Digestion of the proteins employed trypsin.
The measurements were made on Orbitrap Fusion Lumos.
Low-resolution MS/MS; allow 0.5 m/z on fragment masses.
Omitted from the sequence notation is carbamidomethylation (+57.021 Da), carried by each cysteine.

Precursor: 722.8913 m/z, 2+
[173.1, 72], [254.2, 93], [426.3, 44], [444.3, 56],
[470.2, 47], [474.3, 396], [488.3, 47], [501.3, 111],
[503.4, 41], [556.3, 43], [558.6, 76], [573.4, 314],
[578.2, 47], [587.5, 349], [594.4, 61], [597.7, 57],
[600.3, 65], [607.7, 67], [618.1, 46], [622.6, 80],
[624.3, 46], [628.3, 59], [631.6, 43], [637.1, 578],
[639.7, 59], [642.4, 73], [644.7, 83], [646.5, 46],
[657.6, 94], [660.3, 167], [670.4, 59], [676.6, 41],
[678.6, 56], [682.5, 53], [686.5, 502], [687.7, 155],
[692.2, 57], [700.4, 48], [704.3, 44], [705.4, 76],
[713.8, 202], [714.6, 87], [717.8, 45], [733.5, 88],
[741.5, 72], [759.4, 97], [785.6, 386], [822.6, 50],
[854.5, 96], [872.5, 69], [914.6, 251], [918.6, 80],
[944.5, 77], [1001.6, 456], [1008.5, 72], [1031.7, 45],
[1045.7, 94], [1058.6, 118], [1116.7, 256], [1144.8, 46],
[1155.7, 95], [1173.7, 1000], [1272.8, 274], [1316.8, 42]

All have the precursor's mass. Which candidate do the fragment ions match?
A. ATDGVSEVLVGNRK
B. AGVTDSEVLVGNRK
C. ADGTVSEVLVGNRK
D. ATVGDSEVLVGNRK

Chosen: D (ATVGDSEVLVGNRK). Counting the matched b and y ions gives 15 for A, 15 for B, 12 for C and 18 for D.

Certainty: 99%
Peak identities:
- 474.3: y4
- 573.4: y5
- 686.5: y6
- 785.6: y7
- 914.6: y8
- 1001.6: y9
- 501.3: y9 2+
- 1116.7: y10
- 1173.7: y11
- 587.5: y11 2+
- 1272.8: y12
- 637.1: y12 2+
- 173.1: b2
- 444.3: b5
- 660.3: b7
- 759.4: b8
- 872.5: b9
- 556.3: y5-NH3
- 1155.7: y11-H2O
- 254.2: b3-H2O
- 426.3: b5-H2O
- 642.4: b7-H2O
- 741.5: b8-H2O
- 854.5: b9-H2O
- 503.4: a6
- 713.8: p-H2O 2+
- 687.7: y6 13C